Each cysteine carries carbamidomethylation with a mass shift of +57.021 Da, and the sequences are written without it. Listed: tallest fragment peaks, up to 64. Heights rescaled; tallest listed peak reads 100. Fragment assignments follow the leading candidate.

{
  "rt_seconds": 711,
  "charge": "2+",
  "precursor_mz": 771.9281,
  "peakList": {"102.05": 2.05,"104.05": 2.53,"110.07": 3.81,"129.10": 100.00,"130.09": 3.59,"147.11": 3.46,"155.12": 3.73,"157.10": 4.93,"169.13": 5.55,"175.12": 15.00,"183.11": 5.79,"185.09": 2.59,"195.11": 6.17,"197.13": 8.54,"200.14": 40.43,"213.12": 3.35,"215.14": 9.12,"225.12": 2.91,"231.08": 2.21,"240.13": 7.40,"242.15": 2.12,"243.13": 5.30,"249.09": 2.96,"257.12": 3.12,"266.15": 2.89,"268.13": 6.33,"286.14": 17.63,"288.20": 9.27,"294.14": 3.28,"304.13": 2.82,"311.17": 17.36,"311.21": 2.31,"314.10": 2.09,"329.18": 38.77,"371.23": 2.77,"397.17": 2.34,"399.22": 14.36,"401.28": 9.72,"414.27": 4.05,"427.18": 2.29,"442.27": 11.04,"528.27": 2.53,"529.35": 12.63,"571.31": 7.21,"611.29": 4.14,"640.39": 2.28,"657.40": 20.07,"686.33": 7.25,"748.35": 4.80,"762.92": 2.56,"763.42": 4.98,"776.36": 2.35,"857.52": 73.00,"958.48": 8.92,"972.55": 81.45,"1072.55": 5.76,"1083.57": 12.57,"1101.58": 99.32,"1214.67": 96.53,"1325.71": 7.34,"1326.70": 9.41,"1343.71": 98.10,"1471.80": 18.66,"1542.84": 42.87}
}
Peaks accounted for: 175.12 = y1 | 288.20 = y2 | 401.28 = y3 | 529.35 = y4 | 657.40 = y5 | 857.52 = y7 | 972.55 = y8 | 1101.58 = y9 | 1214.67 = y10 | 1343.71 = y11 | 1471.80 = y12 | 200.14 = b2 | 329.18 = b3 | 442.27 = b4 | 571.31 = b5 | 686.33 = b6 | 1083.57 = y9-H2O | 1325.71 = y11-H2O | 183.11 = b2-NH3 | 311.17 = b3-H2O | 414.27 = a4 | 762.92 = parent-H2O 2+ | 763.42 = parent-NH3 2+ | 1542.84 = parent | 215.14 = internal EL-CO | 225.12 = internal EL-H2O | 242.15 = internal LQ | 243.13 = internal EL | 371.23 = internal KEL | 102.05 = immonium E
Sequence: AKELEDSLQQLLR (high)
Mods: none
Precursor mass error: +0.2 ppm
Neutral mass: 1541.842 Da
Residues the ladder does not order: S7-L8

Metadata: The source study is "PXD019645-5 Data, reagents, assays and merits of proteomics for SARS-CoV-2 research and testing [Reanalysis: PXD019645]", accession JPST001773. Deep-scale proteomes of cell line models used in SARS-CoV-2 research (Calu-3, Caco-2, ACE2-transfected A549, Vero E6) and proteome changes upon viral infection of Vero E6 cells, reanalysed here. Protein cleavage by trypsin. Which instrument? Orbitrap Fusion Lumos.